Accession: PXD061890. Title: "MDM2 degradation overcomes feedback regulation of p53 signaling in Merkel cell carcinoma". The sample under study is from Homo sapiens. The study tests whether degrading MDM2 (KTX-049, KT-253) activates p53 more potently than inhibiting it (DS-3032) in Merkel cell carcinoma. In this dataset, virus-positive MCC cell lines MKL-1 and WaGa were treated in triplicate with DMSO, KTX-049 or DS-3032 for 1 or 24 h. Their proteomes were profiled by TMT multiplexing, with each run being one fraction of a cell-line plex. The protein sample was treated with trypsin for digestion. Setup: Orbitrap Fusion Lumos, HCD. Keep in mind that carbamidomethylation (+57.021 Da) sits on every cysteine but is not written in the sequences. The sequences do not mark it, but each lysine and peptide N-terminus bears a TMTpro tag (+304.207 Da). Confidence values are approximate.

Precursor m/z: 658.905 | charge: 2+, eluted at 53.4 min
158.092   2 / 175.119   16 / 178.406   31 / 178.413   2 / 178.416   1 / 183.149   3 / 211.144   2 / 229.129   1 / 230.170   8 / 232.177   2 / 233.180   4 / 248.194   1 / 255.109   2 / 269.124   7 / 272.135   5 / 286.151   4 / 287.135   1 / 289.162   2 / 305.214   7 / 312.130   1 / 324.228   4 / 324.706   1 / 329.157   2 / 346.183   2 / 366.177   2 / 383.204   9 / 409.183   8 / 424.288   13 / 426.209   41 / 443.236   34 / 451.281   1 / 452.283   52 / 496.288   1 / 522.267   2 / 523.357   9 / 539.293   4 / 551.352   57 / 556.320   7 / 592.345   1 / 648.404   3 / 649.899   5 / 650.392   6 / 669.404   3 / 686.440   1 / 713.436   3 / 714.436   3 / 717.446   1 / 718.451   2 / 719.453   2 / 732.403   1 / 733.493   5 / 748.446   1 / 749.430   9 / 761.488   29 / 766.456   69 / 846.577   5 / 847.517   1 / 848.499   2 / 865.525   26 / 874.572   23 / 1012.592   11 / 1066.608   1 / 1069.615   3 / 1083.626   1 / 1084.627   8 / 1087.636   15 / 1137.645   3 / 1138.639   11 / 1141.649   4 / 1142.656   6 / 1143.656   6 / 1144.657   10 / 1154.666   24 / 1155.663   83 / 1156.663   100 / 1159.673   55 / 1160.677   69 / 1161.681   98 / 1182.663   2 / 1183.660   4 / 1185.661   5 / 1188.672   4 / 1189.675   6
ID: FVPLLPGNR (prob. 99%)
Modified residues: only the fixed ones | Elemental formula: C56[13C]7H102N14[15N]2O14 | Theoretical neutral mass: 1315.7937 Da | Matched intensity: 42% | Cleavages seen: 8 of 8 | Protein: DNA-dependent protein kinase catalytic subunit (PRKDC, P78527) | Position in protein: 1194-1202 | Order taken from the database: none
Labelled peaks: y1-NH3 = 158.092, y1 = 175.119, PGN internal = 269.124, y2-NH3 = 272.135, y2 = 289.162, whole tag = 305.214, PLL internal = 324.228, y3-NH3 = 329.157, y3 = 346.183, a1 = 424.288, y4-NH3 = 426.209, y4 = 443.236, b1 = 452.283, a2 = 523.357, y5-NH3 = 539.293, b2 = 551.352, y5 = 556.320, PLLPGN internal = 592.345, b3 = 648.404, precursor-H2O++ = 649.899, precursor-NH3++ = 650.392, y6 = 669.404, a4 = 733.493, y7-NH3 = 749.430, b4 = 761.488, y7 = 766.456, a5 = 846.577, y8-NH3 = 848.499, y8 = 865.525, b5 = 874.572